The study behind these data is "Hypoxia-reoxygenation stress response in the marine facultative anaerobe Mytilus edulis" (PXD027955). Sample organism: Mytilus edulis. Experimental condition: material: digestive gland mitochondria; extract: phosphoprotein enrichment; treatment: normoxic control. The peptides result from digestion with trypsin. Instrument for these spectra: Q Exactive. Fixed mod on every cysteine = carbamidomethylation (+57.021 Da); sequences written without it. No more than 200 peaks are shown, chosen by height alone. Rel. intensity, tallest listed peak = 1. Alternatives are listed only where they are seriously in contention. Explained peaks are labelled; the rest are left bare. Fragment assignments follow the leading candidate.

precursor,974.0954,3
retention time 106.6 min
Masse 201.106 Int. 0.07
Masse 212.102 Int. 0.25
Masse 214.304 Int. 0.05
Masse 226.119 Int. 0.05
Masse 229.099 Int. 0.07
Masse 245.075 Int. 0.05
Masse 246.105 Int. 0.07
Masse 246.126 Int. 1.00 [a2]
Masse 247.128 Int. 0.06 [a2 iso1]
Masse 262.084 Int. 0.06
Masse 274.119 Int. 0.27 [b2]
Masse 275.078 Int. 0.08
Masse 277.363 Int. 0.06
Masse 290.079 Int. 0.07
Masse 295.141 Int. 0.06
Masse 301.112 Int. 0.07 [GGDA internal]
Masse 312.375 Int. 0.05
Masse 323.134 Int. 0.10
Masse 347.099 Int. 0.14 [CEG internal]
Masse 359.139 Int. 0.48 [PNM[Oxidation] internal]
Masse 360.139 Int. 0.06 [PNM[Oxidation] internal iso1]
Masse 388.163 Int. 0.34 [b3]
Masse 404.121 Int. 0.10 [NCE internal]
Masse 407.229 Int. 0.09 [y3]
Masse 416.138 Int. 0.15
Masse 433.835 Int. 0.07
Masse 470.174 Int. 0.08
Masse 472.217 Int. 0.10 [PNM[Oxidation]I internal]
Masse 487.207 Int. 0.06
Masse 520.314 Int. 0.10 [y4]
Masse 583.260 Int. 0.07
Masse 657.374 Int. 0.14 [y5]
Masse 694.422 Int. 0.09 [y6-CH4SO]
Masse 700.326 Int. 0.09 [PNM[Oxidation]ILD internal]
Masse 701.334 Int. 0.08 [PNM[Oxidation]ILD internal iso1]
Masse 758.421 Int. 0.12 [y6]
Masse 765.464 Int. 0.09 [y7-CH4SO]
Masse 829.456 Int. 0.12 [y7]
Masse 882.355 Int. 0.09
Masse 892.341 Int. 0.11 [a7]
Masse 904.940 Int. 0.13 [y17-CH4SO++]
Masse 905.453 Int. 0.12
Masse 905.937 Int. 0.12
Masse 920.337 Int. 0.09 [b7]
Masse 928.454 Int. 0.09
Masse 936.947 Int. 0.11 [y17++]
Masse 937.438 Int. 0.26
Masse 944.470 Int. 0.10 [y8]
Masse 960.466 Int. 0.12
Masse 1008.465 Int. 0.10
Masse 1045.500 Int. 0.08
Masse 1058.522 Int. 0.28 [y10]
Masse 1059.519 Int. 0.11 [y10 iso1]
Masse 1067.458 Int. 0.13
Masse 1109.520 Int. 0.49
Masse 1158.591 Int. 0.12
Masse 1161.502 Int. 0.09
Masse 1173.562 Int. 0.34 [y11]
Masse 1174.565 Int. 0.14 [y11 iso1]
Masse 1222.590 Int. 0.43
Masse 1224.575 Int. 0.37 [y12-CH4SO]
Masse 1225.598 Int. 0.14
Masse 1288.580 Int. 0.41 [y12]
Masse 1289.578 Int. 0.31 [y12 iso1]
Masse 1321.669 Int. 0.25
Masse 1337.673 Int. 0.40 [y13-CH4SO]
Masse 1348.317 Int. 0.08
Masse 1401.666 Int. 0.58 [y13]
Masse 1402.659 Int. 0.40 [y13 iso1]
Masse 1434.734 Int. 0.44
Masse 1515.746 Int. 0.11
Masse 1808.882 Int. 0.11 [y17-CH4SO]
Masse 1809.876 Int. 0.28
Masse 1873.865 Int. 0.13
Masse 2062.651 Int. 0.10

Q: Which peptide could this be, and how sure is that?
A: CINCEGWQPNM[Oxidation]ILDDGGDATHLM[Oxidation]LK, 99%

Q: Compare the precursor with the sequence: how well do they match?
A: The mass error is -0.5 ppm, as the calculated m/z is 974.0959.

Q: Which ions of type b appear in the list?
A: b2, b3 and b7.

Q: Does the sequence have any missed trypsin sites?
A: Zero missed sites.

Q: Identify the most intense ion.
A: That's a2 at m/z 246.126, in other words the first 2 residues (CI), charge 1+, minus CO.